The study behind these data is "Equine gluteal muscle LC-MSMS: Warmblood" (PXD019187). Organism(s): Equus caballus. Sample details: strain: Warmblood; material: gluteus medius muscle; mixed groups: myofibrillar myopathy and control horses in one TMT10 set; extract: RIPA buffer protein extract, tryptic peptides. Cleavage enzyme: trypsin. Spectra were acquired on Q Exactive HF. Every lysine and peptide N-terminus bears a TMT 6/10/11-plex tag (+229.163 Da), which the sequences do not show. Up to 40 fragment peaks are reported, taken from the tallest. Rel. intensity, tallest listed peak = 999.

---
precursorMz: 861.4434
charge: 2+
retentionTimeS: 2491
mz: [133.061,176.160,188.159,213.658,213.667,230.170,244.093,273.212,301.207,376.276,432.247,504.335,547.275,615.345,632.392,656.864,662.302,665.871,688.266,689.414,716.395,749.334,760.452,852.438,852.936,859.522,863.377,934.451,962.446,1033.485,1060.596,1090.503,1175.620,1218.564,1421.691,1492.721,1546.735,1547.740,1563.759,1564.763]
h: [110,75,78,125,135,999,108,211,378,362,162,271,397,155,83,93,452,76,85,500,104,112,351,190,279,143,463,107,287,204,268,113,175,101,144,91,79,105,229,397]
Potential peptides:
1) AMDDSNVAGQQK - 0.99
Mods: only the fixed ones
Chemical formula: C65[13C]8H122N18[15N]2O25S
Cleavages seen: 11 of 11
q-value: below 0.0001
Protein match: Carnitine O-acetyltransferase (CRAT, A0A9L0RUL7)
Taxon: Equus caballus
Observed mass: 1720.872 Da
Annotated peaks:
- tag ion, 230.17
- a1, 273.21
- b1, 301.21
- y1, 376.28
- b2, 432.25
- y2, 504.34
- b3, 547.28
- y3, 632.39
- b4, 662.30
- y4, 689.41
- b5, 749.33
- y5, 760.45
- precursor-H2O 2+, 852.44
- precursor-NH3 2+, 852.94
- y6, 859.52
- b6, 863.38
- a7, 934.45
- b7, 962.45
- b8, 1033.49
- y8, 1060.60
- b9, 1090.50
- y9, 1175.62
- b10, 1218.56
- y11, 1421.69